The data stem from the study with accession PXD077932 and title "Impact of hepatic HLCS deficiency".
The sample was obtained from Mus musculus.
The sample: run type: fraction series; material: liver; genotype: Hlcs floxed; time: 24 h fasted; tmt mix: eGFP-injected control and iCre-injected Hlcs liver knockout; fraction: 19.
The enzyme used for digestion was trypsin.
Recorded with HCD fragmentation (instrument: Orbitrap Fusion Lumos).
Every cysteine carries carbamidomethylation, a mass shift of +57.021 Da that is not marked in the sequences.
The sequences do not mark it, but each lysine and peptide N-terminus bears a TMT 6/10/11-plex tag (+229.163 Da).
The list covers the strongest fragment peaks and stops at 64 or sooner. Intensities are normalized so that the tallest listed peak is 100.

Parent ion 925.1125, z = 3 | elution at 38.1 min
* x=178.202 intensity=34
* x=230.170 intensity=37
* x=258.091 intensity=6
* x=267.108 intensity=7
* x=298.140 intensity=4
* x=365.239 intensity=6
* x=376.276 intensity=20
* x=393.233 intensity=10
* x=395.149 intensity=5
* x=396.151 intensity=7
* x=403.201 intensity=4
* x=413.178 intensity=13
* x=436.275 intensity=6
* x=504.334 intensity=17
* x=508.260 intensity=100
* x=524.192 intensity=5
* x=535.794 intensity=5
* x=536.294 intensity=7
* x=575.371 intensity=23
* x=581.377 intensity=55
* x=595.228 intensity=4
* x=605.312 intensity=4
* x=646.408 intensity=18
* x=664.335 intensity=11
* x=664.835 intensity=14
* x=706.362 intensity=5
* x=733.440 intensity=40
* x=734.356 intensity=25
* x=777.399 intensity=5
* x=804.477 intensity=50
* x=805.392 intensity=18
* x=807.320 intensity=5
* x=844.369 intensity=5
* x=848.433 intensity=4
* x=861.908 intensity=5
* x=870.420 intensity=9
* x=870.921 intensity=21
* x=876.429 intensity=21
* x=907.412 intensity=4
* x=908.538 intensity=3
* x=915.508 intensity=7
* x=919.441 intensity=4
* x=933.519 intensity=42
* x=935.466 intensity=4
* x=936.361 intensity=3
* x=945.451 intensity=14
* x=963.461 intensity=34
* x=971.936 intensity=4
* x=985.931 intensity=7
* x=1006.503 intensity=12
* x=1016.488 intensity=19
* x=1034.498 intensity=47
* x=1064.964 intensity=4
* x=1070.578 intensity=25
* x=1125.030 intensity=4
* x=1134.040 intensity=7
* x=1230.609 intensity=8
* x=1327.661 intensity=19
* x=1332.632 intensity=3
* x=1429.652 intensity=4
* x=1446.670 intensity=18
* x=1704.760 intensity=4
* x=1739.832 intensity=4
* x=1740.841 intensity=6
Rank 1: YDPEAASAPGSGNPCHEASAAQK
Estimated confidence: 0.99
Elemental formula: C111[13C]8H183N31[15N]2O41S; Monoisotopic mass: 2772.3179 Da; Precursor error: -0.8 ppm; Protein: Dermcidin (DCD, P81605); Location: 20-42; Measured neutral mass: 2772.316 Da
Annotated peaks: 230.170 whole tag; 258.091 PC internal; 267.108 HE internal; 298.140 PEA internal; 365.239 a1; 376.276 y1; 393.233 b1; 395.149 PCH internal; 413.178 PGSGN internal; 504.334 y2; 508.260 b2; 524.192 PCHE internal; 535.794 y8^2+; 536.294 y8^2+ iso1; 575.371 y3; 595.228 PCHEA internal; 605.312 b3; 646.408 y4; 664.335 y10^2+; 664.835 y10^2+ iso1; 706.362 a4; 733.440 y5; 734.356 b4; 777.399 a5; 804.477 y6; 805.392 b5; 848.433 a6; 861.908 y15-NH3^2+; 870.420 y15^2+; 876.429 b6; 915.508 y7-H2O; 919.441 p-NH3^3+; 933.519 y7; 935.466 a7; 945.451 b7-H2O; 963.461 b7; 1006.503 a8; 1016.488 b8-H2O; 1034.498 b8; 1070.578 y8; 1125.030 y21-NH3^2+; 1230.609 y9; 1327.661 y10; 1332.632 b12; 1429.652 b13-NH3; 1446.670 b13; 1739.832 y15; 1740.841 y15 iso1